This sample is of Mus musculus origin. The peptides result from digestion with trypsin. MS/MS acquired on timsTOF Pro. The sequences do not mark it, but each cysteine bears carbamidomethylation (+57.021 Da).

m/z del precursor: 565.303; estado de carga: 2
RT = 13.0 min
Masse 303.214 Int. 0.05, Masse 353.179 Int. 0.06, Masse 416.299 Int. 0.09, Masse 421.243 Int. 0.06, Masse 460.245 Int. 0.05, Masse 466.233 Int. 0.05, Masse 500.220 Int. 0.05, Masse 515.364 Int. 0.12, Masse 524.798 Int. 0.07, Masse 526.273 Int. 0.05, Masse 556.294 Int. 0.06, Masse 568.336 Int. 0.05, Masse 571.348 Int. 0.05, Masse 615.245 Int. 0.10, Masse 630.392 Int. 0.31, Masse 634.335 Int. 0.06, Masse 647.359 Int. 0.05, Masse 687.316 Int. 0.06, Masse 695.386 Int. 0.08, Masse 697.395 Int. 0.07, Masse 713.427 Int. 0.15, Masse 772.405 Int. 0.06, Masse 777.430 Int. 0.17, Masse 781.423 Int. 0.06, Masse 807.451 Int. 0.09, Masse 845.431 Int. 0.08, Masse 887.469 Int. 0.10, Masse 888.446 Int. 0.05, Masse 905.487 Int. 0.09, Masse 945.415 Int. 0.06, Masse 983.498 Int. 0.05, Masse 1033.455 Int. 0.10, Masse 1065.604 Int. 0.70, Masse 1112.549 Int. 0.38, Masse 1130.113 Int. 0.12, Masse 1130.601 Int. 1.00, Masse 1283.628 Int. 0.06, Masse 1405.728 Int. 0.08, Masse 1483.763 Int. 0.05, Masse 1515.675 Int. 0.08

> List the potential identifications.
* (pyro)-QLQM(ox)DVIRK [confident, 99%]

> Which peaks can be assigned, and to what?
630.392 y5 | 777.430 y6 | 713.427 y6-CH4SO | 515.364 y4 | 887.469 y7-H2O | 615.245 b5 | 416.299 y3 | 905.487 y7 | 353.179 b3 | 556.294 p-H2O++ | 500.220 b4 | 303.214 y2 | 983.498 b8

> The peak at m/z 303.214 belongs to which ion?
The peak at m/z 303.214 is assigned to y2, which represents the last 2 residues (RK), charge 1+.